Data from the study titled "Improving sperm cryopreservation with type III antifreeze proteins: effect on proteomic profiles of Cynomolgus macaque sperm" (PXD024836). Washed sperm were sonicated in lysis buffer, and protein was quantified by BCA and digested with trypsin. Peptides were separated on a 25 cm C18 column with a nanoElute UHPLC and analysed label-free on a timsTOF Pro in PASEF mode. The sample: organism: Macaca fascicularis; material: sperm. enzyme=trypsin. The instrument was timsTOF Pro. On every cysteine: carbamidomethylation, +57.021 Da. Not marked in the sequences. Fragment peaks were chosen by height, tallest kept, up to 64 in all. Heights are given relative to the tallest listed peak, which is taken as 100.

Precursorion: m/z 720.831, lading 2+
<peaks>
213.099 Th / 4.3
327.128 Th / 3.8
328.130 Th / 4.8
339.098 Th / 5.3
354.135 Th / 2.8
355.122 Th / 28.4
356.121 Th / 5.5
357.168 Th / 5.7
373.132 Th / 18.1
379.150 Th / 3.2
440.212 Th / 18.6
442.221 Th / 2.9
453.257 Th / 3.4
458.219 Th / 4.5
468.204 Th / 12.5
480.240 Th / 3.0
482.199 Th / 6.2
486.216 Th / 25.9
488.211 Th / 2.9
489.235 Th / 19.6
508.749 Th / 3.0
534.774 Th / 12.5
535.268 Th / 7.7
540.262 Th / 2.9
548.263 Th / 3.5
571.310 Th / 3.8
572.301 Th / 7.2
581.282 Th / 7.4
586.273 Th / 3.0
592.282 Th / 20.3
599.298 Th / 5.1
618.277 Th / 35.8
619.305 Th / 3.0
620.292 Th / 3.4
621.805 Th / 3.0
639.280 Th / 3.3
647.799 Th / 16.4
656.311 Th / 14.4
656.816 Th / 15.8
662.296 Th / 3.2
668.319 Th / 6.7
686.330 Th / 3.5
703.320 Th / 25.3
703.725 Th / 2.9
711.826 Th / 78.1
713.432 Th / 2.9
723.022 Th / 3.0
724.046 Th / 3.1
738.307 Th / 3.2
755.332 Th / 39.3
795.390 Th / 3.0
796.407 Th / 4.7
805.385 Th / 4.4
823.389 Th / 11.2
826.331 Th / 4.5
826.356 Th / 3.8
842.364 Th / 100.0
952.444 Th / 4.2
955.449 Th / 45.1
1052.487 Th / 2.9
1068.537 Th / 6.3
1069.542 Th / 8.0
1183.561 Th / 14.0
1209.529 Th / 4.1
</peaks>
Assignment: EQDLLSHEQEGR (99%)
Modified residues: none
Calculated monoisotopic mass: 1439.6641 Da
Neutral mass: 1439.647 Da
Annotation: 354.135 = internal-SHE, 355.122 = b3-H2O, 373.132 = b3, 458.219 = a4, 468.204 = b4-H2O, 486.216 = b4, 489.235 = y4, 534.774 = y9^2, 581.282 = b5-H2O, 592.282 = y10^2, 599.298 = b5, 618.277 = y5, 647.799 = y11-NH3^2, 656.311 = y11^2, 656.816 = y11^2 M+1, 668.319 = b6-H2O, 686.330 = b6, 711.826 = prec-H2O^2, 738.307 = y6-NH3, 755.332 = y6, 795.390 = a7, 805.385 = b7-H2O, 823.389 = b7, 842.364 = y7, 955.449 = y8, 1068.537 = y9, 1069.542 = y9 M+1, 1183.561 = y10, 1209.529 = b10